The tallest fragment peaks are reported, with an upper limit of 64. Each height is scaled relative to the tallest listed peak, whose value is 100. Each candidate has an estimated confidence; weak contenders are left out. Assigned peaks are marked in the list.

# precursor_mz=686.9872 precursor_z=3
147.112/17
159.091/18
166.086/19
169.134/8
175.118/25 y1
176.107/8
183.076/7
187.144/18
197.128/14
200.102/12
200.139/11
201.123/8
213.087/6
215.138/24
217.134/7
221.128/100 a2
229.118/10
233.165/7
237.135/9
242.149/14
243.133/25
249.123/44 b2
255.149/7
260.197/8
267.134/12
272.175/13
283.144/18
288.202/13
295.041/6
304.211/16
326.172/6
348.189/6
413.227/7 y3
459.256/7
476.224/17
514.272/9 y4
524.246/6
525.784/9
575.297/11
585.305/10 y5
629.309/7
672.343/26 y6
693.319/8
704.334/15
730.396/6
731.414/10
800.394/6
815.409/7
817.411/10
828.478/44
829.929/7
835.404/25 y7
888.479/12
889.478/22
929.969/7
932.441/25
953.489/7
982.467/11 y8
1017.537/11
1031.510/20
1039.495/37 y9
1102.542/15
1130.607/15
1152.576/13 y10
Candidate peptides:
- TFYFSNM[Oxidation]LGFYSATTHR, probability 99%
Mods: oxidation on M7
Chemical formula: C95H131N23O27S
Theoretical neutral mass: 2057.9305 Da
Matched intensity: 32%
Measured neutral mass: 2057.940 Da
Order not fixed by the main ion series: T1-F2, Y3-M7, T15-H16

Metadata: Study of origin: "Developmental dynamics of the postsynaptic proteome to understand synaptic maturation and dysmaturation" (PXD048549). The study covers Callithrix jacchus and Mus musculus. The sample: health: normal; time: adult; extract: postsynaptic density fraction. Proteolysis was carried out with trypsin. Peptides were fragmented with HCD and the spectra were recorded on Q Exactive HF-X.